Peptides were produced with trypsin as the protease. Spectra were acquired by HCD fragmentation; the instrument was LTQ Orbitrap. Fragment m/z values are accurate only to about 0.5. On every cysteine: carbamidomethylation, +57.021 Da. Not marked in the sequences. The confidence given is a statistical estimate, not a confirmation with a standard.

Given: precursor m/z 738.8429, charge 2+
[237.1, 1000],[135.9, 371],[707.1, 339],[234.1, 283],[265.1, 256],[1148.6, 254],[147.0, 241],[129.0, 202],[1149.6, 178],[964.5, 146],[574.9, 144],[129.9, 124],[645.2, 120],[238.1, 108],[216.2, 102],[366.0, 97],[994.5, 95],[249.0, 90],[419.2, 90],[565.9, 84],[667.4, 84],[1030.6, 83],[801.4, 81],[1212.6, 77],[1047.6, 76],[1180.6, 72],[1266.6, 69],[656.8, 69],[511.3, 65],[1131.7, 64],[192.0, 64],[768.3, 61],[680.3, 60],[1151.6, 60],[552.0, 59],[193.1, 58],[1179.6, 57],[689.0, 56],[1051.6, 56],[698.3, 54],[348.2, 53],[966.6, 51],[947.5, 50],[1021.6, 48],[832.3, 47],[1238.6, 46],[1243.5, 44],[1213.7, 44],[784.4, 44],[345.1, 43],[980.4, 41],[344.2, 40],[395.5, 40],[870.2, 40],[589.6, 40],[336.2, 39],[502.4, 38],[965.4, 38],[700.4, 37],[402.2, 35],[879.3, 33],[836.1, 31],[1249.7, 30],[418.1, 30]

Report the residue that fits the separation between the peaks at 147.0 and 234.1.
The step is 87.1; serine (S) has residue mass 87.0 and matches it.

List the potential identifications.
TYTM(+15.99)YRPEGQSK
Confidence: 0.99

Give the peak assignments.
129.0: y1-H2O, 135.9: imm Y, 147.0: y1, 216.2: y2-H2O, 234.1: y2, 237.1: a2, 265.1: b2, 344.2: y3-H2O, 345.1: y3-NH3, 348.2: b3-H2O, 366.0: b3, 402.2: y4-NH3, 419.2: y4, 645.2: y6, 784.4: y7-NH3, 801.4: y7, 832.3: b6, 947.5: y8-NH3, 964.5: y8, 965.4: y8 13C, 1212.6: y10, 1213.7: y10 13C, 1243.5: b10

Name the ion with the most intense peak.
The ion a2 gives the peak at m/z 237.1; it corresponds to the first 2 residues (TY), charge 1+, minus CO.

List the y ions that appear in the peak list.
y1, y2, y4, y6, y7, y8 and y10.